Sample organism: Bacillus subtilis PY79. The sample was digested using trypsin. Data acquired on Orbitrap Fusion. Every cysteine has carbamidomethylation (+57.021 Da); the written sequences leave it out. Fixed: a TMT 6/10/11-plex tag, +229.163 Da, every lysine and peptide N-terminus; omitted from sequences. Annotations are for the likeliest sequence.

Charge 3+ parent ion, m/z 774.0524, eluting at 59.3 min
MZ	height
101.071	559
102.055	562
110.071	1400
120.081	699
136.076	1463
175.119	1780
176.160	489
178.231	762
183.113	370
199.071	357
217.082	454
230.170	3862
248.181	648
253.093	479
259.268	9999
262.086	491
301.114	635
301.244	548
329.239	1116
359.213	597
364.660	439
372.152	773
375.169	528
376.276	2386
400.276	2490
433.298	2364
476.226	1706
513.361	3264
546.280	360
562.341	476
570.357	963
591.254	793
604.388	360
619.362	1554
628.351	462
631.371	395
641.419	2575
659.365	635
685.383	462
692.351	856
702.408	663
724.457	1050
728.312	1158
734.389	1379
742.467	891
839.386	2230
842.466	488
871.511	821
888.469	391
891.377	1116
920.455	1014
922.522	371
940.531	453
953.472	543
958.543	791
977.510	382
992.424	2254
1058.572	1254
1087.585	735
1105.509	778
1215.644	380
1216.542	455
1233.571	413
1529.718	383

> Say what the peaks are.
175.119: y1+ +R, 476.226: y3+ +WD, 591.254: y4+ +D, 728.312: y5+ +H, 364.660: y5++, 891.377: y6+ +Y, 992.424: y7+ +T, 1105.509: y8+ +I, 1233.571: y9+ +Q, 329.239: b1+ +V, 400.276: b2+ +A, 513.361: b3+ +I, 641.419: b4+ +Q, 742.467: b5+ +T, 871.511: b6+ +E, 958.543: b7+ +S, 1087.585: b8+ +E, 1215.644: b9+ +Q, 1216.542: y9-NH3+, 724.457: b5-H2O+, 940.531: b7-H2O+, 301.244: a1+, 199.071: internal ES-H2O, 217.082: internal ES, 253.093: internal HD, 101.071: Q immonium, 102.055: E immonium, 110.071: H immonium, 136.076: Y immonium, 230.170: tag ion

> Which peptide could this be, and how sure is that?
1. VAIQTESEQITYHDWDR 0.99

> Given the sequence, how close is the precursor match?
That is an error of +0.8 ppm, since the calculated m/z is 774.0518.

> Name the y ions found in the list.
y1, y3, y4, y5, y6, y7, y8 and y9.